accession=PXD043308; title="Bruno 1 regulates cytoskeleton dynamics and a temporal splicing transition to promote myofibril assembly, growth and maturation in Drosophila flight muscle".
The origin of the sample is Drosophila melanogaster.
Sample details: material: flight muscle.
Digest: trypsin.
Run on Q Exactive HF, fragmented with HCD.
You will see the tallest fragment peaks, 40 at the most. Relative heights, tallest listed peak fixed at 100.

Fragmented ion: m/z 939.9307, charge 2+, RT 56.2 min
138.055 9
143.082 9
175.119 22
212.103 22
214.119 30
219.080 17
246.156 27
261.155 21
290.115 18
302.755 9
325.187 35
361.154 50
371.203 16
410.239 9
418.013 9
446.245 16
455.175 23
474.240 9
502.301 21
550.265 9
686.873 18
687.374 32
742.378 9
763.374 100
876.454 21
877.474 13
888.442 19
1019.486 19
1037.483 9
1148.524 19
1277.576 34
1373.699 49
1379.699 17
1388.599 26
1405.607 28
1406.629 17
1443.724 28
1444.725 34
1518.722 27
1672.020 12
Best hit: AAAM(ox)IQEEMEQELQNK (very strong, 99%)
PTMs: oxidation on M4 | Precursor mass error: -1.6 ppm | Explained intensity: 42% | Bonds covered: 10 of 15 | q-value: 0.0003 | Measured neutral mass: 1877.847 Da
Peak labels:
143.082 → b2
214.119 → b3
261.155 → y2
290.115 → AAM(ox) internal
361.154 → b4
371.203 → y3-H2O
410.239 → b5-CH4SO
446.245 → a5
474.240 → b5
502.301 → y4
742.378 → y6-NH3
888.442 → y7
1019.486 → y8
1148.524 → y9
1277.576 → y10
1388.599 → y11-NH3
1405.607 → y11
1518.722 → y12